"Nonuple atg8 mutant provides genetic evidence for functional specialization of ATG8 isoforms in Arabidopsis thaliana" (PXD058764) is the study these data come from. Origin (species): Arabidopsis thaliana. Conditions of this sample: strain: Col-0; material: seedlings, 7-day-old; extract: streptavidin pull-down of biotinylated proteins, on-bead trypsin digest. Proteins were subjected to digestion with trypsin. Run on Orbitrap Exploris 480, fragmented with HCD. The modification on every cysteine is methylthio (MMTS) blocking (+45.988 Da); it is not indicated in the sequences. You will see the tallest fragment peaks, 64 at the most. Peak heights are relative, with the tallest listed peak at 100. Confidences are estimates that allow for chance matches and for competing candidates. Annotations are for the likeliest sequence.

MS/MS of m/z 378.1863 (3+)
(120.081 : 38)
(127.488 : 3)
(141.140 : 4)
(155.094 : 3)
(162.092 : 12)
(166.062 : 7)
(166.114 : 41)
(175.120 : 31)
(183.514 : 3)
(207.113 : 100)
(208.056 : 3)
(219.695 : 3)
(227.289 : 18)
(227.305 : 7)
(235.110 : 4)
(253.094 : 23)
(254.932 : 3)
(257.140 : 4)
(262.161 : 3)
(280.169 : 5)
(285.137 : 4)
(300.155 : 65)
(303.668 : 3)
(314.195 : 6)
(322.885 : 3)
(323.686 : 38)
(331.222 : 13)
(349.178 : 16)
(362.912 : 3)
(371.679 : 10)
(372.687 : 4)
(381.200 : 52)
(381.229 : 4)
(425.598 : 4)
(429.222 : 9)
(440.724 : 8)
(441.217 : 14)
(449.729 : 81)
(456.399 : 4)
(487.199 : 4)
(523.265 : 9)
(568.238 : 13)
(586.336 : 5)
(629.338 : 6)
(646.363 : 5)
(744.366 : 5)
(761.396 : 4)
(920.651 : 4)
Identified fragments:
175.12 y1
331.22 y2
166.11 y2²⁺
280.17 y4²⁺
646.36 y5
323.69 y5²⁺
761.40 y6
381.20 y6²⁺
449.73 y7²⁺
300.16 y7³⁺
523.27 y8²⁺
349.18 y8³⁺
235.11 b2
487.20 b4
314.20 y2-NH3
429.22 y3-NH3
629.34 y5-NH3
744.37 y6-NH3
372.69 y6-NH3²⁺
440.72 y7-H2O²⁺
441.22 y7-NH3²⁺
207.11 a2
253.09 int. HD
257.14 int. FH-CO
285.14 int. FH
120.08 imm F
Peptide call: SFHDSLDRR
Reliability: 99%
Calculated monoisotopic mass: 1131.5421 Da; Cleavages seen: 7 of 8